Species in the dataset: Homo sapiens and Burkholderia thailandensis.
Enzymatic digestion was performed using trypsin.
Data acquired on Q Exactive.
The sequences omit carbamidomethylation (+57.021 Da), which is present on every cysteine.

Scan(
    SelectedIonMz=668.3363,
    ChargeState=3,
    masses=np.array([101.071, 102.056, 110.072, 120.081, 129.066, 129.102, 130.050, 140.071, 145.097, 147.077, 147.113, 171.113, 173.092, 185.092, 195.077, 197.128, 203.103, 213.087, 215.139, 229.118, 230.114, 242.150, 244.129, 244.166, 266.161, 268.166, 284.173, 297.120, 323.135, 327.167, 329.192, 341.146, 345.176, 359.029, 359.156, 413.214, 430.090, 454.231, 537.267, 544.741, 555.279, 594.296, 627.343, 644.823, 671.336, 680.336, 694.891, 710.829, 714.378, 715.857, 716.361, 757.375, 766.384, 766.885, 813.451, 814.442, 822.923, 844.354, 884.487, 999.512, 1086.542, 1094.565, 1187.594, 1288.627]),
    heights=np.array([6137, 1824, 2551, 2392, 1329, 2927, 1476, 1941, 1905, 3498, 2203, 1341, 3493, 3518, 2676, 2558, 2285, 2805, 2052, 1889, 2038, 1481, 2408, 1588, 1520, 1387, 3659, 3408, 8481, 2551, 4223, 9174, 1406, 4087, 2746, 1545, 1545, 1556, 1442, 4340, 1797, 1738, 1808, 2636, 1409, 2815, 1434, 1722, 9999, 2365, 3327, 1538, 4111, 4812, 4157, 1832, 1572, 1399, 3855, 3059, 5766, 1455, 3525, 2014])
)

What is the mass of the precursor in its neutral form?
Using (m/z − 1.00728) × 3, the mass is 2001.987 Da.

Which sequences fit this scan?
1. ETQLTAATTSDAVSTLEHK | 99%

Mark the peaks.
y6 714.38, b3-H2O 341.15, immonium Q 101.07, y10 1086.54, y15(2+) M+1 766.89, y7 813.45, y15(2+) 766.38, y8 884.49, y2 284.17, y11 1187.59, internal TA 173.09, y14(2+) M+1 716.36, y9 999.51, y1-H2O 129.10, y13(2+) 680.34, b2-H2O 213.09, b3 359.16, y12(2+) 644.82, internal LT-H2O 197.13, immonium H 110.07, internal TAA 244.13, y14(2+) 715.86, a2 203.10, y1 147.11, internal LT 215.14, internal TQ 230.11, y12 1288.63, internal TA-CO 145.10, a1 102.06, y5 627.34, b5-H2O 555.28, y11(2+) 594.30, y16(2+) 822.92, b4-H2O 454.23, y3 413.21, y15-H2O(2+) 757.38, y2-H2O 266.16, internal QL 242.15, y13-H2O(2+) 671.34, internal TAAT 345.18, internal AV 171.11

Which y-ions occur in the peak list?
y1, y2, y3, y5, y6, y7, y8, y9, y10, y11, y12, y13, y14, y15 and y16.

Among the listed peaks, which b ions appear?
b3.

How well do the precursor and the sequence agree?
By calculation the m/z is 668.3358, which means an error of +0.8 ppm.